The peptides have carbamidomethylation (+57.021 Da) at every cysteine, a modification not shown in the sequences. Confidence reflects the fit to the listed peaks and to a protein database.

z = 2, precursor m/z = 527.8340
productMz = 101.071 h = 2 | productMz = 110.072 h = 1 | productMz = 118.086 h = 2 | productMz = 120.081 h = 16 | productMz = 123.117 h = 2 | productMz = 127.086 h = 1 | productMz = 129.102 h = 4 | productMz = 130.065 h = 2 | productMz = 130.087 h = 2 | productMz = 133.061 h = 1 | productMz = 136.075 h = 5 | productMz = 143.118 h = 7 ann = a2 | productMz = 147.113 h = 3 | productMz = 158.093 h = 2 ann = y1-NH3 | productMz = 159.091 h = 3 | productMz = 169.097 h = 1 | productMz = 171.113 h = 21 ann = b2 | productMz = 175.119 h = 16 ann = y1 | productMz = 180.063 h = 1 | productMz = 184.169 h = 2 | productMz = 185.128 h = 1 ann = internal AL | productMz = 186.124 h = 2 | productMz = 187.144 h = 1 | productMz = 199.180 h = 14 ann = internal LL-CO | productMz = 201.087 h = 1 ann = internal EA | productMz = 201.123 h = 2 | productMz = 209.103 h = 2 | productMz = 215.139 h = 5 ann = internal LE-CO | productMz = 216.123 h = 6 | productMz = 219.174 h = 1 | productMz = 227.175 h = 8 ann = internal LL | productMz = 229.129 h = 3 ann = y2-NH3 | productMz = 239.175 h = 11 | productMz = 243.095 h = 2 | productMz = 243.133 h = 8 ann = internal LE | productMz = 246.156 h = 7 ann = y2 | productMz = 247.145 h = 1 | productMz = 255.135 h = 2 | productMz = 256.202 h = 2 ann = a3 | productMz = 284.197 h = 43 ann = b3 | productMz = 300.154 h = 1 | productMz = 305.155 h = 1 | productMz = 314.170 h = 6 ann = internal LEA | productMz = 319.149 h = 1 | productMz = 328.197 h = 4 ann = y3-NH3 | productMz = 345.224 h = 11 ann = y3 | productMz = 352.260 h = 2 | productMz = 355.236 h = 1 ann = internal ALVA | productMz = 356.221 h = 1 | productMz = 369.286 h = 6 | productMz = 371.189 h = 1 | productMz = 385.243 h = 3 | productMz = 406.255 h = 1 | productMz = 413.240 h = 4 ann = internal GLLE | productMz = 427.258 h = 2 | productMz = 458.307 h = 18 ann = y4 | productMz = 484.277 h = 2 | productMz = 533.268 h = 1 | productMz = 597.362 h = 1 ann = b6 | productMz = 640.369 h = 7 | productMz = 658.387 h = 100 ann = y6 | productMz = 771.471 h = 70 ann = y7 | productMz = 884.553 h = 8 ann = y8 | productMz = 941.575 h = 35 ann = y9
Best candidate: LGLLEALVAR
Estimated probability: 0.99
Mods: none | Molecular formula: C48H87N13O13 | Calculated mass: 1053.6546 Da | Mass error: -1.1 ppm | Bonds covered: 8 of 9 | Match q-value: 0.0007 | Species: Danio rerio | Measured neutral mass: 1053.653 Da | Order taken from the database: E5-A6

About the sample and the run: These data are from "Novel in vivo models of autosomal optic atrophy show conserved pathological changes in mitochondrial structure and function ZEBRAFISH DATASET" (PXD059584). The origin of the sample is Danio rerio. Recorded for this sample: material: larval heads. Digestion enzyme: trypsin. Mass spectrometer used: Q Exactive. Fragments with a clear isotope pattern were recalculated as singly charged ions.